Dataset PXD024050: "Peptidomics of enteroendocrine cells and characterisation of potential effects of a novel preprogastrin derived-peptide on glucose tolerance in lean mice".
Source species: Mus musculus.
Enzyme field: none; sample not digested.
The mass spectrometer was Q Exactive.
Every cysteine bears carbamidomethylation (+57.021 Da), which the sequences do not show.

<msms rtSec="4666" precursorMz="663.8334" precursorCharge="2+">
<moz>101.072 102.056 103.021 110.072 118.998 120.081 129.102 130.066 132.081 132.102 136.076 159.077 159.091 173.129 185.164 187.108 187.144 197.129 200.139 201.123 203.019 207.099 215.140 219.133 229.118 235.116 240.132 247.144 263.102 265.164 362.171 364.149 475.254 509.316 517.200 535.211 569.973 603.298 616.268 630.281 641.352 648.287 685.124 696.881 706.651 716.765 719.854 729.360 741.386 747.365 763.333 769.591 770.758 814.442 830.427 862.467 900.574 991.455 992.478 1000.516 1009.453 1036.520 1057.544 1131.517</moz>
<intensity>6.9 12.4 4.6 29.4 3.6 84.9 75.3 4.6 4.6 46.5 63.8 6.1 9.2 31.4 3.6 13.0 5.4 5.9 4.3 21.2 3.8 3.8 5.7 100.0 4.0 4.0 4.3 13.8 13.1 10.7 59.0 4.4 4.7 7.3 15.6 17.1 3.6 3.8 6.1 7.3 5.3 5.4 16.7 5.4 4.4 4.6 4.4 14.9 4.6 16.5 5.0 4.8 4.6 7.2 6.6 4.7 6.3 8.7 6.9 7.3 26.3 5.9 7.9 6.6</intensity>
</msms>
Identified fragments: 120.081 (imm. F), 132.102 (y1), 159.077 (internal GT), 187.108 (internal VS), 201.123 (y2-H2O), 219.133 (y2), 229.118 (internal DL), 247.144 (b2), 263.102 (internal FD), 362.171 (b3), 364.149 (internal TFD), 475.254 (b4), 729.360 (b8-H2O), 747.365 (b8), 991.455 (b10-H2O), 1009.453 (b10)
Suggested sequence: VFDLGGGTFDVSL
Confidence: 0.99
Other possibilities: nothing close
Modifications: none; Calculated monoisotopic mass: 1325.6503 Da; Mass error: +1.4 ppm; Explained intensity: 48%; Bond coverage: 7 of 12; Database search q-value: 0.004; Neutral mass: 1325.652 Da